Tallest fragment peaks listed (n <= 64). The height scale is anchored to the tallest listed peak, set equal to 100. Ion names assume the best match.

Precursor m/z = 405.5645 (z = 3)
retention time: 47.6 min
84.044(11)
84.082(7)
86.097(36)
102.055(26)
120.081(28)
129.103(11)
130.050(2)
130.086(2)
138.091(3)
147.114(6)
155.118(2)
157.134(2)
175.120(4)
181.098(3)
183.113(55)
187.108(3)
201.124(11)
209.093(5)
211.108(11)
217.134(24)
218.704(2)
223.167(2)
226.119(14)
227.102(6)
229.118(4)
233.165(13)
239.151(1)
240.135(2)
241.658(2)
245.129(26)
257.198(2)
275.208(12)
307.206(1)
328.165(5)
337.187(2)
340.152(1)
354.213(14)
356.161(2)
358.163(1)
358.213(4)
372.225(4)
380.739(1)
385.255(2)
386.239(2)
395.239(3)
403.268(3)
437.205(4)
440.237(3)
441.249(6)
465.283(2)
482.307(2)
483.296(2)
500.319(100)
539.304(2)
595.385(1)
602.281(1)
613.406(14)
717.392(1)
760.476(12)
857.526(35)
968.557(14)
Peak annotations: 147.114 [y1 +K] | 275.208 [y2 +K] | 403.268 [y3 +Q] | 500.319 [y4 +P] | 613.406 [y5 +I] | 307.206 [y5^2] | 760.476 [y6 +F] | 380.739 [y6^2] | 857.526 [y7 +P] | 229.118 [b2 +EV] | 358.163 [b3 +E] | 602.281 [b5 +PF] | 129.103 [y1-H2O] | 130.086 [y1-NH3] | 257.198 [y2-H2O] | 385.255 [y3-H2O] | 386.239 [y3-NH3] | 482.307 [y4-H2O] | 483.296 [y4-NH3] | 372.225 [y6-NH3^2] | 968.557 [y8-H2O] | 211.108 [b2-H2O] | 340.152 [b3-H2O] | 437.205 [b4-H2O] | 102.055 [a1] | 201.124 [a2] | 209.093 [int. EP-H2O] | 217.134 [int. PF-CO] | 226.119 [int. PQ] | 227.102 [int. EP] | 245.129 [int. PF] | 354.213 [int. PQK] | 358.213 [int. PFI] | 84.044 [Imm-E-H2O] | 84.082 [Imm-K-NH3] | 86.097 [Imm-L/I] | 120.081 [Imm-F]
ID: EVEPFIPQKK
Estimated confidence: 0.99
Alternative assignments: none
Modified residues: none; Formula: C57H91N13O16; Calculated monoisotopic mass: 1213.6707 Da; Error: +0.8 ppm; Matched intensity: 79%; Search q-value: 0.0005; Protein: Selenocysteine insertion sequence-binding protein 2-like (SECISBP2L, Q93073); Residues: 15-24; Taxon: Homo sapiens; Neutral mass: 1213.672 Da; Residues the ladder does not order: E1-V2

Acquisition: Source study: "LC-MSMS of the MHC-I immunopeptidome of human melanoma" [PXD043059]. The sample derives from Homo sapiens. Sample conditions: extract: MHC class I immunoprecipitated peptides. The peptides were not produced by a protease digestion step. Data acquired on orbitrap.